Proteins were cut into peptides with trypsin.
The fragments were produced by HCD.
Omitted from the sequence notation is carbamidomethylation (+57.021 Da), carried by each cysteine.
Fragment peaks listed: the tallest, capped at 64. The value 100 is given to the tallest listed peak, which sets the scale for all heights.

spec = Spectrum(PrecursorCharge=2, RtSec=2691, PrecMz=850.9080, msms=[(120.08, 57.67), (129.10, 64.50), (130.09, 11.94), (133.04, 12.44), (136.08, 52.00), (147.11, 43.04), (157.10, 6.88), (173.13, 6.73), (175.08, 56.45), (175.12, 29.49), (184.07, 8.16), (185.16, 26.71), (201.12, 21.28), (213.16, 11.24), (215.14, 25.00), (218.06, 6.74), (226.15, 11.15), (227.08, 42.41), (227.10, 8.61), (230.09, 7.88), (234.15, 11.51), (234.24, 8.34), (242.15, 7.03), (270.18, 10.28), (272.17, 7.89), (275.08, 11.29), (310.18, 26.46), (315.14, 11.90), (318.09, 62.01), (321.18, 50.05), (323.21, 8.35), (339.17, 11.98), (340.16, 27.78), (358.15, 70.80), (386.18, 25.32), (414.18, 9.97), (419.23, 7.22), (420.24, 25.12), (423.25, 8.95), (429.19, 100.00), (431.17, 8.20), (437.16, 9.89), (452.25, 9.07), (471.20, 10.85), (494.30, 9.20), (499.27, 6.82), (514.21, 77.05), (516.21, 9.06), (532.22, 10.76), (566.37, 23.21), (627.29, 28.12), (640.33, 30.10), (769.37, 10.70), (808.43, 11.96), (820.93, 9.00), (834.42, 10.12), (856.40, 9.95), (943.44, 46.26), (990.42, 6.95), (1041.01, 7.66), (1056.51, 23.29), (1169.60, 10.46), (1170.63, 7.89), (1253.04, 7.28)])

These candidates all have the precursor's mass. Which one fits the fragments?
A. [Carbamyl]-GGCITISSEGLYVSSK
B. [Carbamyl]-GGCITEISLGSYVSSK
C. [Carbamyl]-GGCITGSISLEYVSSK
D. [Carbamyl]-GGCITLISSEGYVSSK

Answer: D
How many b and y ions does each candidate match? 9 for A, 8 for B, 8 for C and 13 for D.

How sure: 99%
Annotation: 129.10 (y1-18); 130.09 (y1-17); 133.04 (C(cam) immonium); 136.08 (Y immonium); 147.11 (y1); 234.15 (y2); 318.09 (b3); 321.18 (y3); 420.24 (y4); 431.17 (b4); 437.16 (int. SEGY); 514.21 (b5-18); 532.22 (b5); 627.29 (b6-18); 640.33 (y6); 769.37 (y7); 856.40 (y8); 943.44 (y9); 1056.51 (y10); 1169.60 (y11)